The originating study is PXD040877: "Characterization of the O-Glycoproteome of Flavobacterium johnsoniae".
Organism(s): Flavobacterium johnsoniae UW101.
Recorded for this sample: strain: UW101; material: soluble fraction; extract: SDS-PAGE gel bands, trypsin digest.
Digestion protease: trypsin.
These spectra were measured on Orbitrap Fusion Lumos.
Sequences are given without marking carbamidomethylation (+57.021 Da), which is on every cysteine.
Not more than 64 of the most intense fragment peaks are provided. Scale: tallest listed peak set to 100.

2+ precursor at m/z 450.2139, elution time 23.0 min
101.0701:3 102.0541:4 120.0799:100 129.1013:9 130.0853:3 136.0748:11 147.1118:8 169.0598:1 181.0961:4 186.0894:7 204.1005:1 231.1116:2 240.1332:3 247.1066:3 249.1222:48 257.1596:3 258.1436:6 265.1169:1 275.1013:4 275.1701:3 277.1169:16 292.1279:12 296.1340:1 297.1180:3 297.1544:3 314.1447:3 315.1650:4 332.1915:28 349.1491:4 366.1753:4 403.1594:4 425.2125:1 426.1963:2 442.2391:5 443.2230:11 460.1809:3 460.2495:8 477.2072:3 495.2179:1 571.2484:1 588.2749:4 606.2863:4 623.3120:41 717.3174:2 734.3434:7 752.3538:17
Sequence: FEYQGQK
Certainty: 0.99
Elemental formula: C41H58N10O13 | Matched intensity: 86% | Bonds covered: 6 of 6 | Protein match: L-glutamate gamma-semialdehyde dehydrogenase (Fjoh_1753, A5FJ30) | Residues: 320-326 | Precursor neutral mass: 898.413 Da | Cleavage: one end was not made by the enzyme | Order not fixed by the main ion series: none
Fragment annotation:
147.1118 → y1 +K
275.1701 → y2 +Q
332.1915 → y3 +G
460.2495 → y4 +Q
623.3120 → y5 +Y
752.3538 → y6 +E
277.1169 → b2 +FE
129.1013 → y1-H2O
130.0853 → y1-NH3
257.1596 → y2-H2O
258.1436 → y2-NH3
315.1650 → y3-NH3
442.2391 → y4-H2O
443.2230 → y4-NH3
606.2863 → y5-NH3
734.3434 → y6-H2O
249.1222 → a2
292.1279 → internal YQ
314.1447 → internal QGQ
349.1491 → internal YQG
477.2072 → internal YQGQ
101.0701 → imm Q
102.0541 → imm E
120.0799 → imm F
136.0748 → imm Y